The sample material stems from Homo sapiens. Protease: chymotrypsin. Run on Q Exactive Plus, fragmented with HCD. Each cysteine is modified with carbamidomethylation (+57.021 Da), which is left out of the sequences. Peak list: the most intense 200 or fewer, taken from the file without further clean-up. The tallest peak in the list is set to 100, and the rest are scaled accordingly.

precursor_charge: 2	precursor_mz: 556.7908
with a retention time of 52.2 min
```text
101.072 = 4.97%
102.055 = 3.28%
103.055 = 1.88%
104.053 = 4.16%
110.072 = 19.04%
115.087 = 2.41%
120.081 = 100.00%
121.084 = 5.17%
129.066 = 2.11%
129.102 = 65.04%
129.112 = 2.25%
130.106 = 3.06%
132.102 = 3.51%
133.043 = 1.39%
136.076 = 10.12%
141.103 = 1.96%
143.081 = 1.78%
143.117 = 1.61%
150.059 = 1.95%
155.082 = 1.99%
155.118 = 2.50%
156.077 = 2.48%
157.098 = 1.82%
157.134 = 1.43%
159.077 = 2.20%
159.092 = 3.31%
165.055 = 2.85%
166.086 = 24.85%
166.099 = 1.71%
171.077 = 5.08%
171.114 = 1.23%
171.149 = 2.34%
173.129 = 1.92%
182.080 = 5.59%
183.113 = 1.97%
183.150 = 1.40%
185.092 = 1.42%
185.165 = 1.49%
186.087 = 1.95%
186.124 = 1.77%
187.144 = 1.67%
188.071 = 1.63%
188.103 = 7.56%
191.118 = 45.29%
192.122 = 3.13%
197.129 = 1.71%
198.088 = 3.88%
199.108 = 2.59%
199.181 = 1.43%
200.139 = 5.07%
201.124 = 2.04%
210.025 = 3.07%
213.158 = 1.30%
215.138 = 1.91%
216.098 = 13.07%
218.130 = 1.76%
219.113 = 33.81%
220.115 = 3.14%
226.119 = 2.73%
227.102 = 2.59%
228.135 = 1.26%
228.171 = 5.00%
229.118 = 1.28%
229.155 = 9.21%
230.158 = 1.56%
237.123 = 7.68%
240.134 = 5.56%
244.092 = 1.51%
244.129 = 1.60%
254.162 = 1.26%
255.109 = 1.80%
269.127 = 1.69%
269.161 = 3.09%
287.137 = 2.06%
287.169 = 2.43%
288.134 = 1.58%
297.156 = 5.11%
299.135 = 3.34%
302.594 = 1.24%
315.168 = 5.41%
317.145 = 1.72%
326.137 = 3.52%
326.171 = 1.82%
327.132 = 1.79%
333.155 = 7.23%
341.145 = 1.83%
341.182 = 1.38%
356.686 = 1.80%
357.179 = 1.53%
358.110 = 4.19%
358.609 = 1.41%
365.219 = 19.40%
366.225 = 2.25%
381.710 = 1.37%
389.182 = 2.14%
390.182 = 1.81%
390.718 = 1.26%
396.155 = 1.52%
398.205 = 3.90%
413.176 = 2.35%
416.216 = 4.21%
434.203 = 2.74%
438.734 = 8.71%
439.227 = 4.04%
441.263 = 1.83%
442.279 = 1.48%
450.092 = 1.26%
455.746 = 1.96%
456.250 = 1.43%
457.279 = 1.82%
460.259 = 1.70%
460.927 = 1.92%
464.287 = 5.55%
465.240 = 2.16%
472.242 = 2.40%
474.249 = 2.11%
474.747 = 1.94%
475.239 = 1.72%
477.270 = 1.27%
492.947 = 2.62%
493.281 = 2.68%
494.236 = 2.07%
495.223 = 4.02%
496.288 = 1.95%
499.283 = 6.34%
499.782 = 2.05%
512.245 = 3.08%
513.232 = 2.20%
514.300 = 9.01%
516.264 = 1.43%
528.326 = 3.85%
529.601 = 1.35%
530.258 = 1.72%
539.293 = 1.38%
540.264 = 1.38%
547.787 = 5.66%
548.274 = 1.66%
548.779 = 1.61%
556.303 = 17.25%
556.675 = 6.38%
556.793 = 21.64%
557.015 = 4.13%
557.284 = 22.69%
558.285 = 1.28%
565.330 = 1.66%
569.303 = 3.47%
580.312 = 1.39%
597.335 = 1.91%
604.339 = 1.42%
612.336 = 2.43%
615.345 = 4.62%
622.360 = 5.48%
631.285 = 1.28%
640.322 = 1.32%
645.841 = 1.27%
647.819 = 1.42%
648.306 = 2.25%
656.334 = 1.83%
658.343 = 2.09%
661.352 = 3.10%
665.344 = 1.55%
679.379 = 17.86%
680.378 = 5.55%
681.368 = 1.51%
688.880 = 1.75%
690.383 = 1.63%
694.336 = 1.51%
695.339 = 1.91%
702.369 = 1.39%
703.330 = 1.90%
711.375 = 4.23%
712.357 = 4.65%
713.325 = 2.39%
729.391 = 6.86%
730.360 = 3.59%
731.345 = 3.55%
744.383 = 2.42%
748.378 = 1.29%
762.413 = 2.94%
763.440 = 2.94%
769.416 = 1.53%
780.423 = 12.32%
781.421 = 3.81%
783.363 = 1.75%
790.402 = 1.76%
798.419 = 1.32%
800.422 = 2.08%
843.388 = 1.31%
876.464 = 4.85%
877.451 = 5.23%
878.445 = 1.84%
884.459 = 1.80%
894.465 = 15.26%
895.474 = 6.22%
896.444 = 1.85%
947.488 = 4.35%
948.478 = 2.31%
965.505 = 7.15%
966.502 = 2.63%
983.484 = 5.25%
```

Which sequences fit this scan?
FANTGGTVKAF (prob. 0.99)

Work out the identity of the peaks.
166.09 y1, 237.12 y2, 365.22 y3, 464.29 y4, 565.33 y5, 622.36 y6, 679.38 y7, 780.42 y8, 390.72 y8(2+), 894.47 y9, 965.51 y10, 219.11 b2, 333.16 b3, 434.20 b4, 876.46 b9, 438.73 b9(2+), 947.49 b10, 474.25 b10(2+), 604.34 y6-H2O, 762.41 y8-H2O, 381.71 y8-H2O(2+), 877.45 y9-NH3, 439.23 y9-NH3(2+), 948.48 y10-NH3, 631.29 b7-H2O, 730.36 b8-H2O, 731.35 b8-NH3, 465.24 b10-H2O(2+), 191.12 a2, 547.79 p-H2O(2+), 548.27 p-NH3(2+), 556.79 p(2+), 159.08 internal TG, 173.13 internal TV-CO, 183.11 internal TV-H2O, 186.09 internal AN, 188.10 internal NT-CO, 198.09 internal NT-H2O, 200.14 internal KA, 201.12 internal TV, 216.10 internal NT, 228.17 internal VK, 269.13 internal ANT-H2O, 287.14 internal ANT, 315.17 internal GGTV, 317.15 internal TGGT, 120.08 Imm-F, 121.08 Imm-F isotope, 192.12 a2 isotope, 220.12 b2 isotope, 366.23 y3 isotope, 474.75 b10(2+) isotope, 548.78 p-NH3(2+) isotope, 680.38 y7 isotope, 781.42 y8 isotope, 895.47 y9 isotope, 966.50 y10 isotope

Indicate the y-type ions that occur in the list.
y1, y2, y3, y4, y5, y6, y7, y8, y9 and y10.

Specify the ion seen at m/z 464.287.
What appears at m/z 464.287 is y4, namely the last 4 residues (VKAF), charge 1+.

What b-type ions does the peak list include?
b2, b3, b4, b9 and b10.